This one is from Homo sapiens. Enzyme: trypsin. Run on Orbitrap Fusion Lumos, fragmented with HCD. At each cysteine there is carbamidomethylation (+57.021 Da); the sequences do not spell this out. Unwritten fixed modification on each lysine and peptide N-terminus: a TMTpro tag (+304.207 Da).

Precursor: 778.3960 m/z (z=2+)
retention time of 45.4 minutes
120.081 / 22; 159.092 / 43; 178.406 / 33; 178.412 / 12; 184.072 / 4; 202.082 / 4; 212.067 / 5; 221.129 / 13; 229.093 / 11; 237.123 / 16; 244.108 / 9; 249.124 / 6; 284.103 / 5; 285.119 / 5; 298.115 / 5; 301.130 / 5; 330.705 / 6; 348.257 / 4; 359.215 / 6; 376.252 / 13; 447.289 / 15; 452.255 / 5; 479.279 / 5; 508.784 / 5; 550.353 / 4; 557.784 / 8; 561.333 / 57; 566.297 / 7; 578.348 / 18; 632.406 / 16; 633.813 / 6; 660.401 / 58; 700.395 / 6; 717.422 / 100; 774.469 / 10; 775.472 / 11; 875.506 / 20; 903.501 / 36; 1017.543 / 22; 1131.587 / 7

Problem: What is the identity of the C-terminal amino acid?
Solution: A (alanine).

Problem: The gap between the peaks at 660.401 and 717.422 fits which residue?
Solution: Taking the difference yields 57.021, in agreement with glycine (G), residue mass 57.021.

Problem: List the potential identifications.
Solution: AANVGWNNSTFA, 0.99

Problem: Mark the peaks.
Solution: 237.12 -> y2, 376.25 -> b1, 447.29 -> b2, 561.33 -> b3, 660.40 -> b4, 717.42 -> b5, 903.50 -> b6, 1017.54 -> b7, 1131.59 -> b8, 700.40 -> b5-NH3, 348.26 -> a1, 632.41 -> a4, 875.51 -> a6, 184.07 -> NS-H2O internal, 202.08 -> NS internal, 221.13 -> TF-CO internal, 229.09 -> NN internal, 244.11 -> GW internal, 249.12 -> TF internal, 301.13 -> WN internal, 120.08 -> imm F, 159.09 -> imm W

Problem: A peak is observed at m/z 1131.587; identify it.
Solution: m/z 1131.587 corresponds to b8, i.e. the first 8 residues (AANVGWNN), charge 1+.

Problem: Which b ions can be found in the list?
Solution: b1, b2, b3, b4, b5, b6, b7 and b8.

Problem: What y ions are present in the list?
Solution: y2.

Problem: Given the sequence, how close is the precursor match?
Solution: Against the calculated m/z of 778.3948, the error is +1.5 ppm.